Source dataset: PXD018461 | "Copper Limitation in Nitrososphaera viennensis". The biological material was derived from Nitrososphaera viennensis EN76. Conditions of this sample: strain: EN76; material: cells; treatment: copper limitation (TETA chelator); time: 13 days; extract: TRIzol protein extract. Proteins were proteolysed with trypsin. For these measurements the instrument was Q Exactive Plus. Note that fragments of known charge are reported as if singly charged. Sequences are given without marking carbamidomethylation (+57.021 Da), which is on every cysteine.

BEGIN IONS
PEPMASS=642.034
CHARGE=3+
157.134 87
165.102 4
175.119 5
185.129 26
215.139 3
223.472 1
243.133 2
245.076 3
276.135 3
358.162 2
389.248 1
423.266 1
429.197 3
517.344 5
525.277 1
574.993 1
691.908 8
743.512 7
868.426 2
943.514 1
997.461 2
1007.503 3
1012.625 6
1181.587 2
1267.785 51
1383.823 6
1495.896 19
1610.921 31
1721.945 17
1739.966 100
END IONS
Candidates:
- AIEDLDVRPGDIIKITR, probability 99%
Modified residues: none
Molecular formula: C84H146N24O27
Monoisotopic mass: 1923.0789 Da
Matched intensity: 93%
Cleavages seen: 10 of 16
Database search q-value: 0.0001
Protein match: DNA-directed RNA polymerase subunit Rpo5 (rpoH, A0A060HJY2)
Taxon: Nitrososphaera viennensis
Assignments: 175.119: y1 +R, 389.248: y3 +IT, 517.344: y4 +K, 743.512: y6 +II, 1012.625: y9 +PGD, 1267.785: y11 +VR, 691.908: y12²⁺ +D, 1495.896: y13 +L, 1610.921: y14 +D, 1739.966: y15 +E, 185.129: b2 +AI, 429.197: b4 +ED, 1181.587: b11, 1721.945: y15-H2O, 157.134: a2, 215.139: internal IT, 243.133: internal IE, 245.076: internal ED, 358.162: internal IED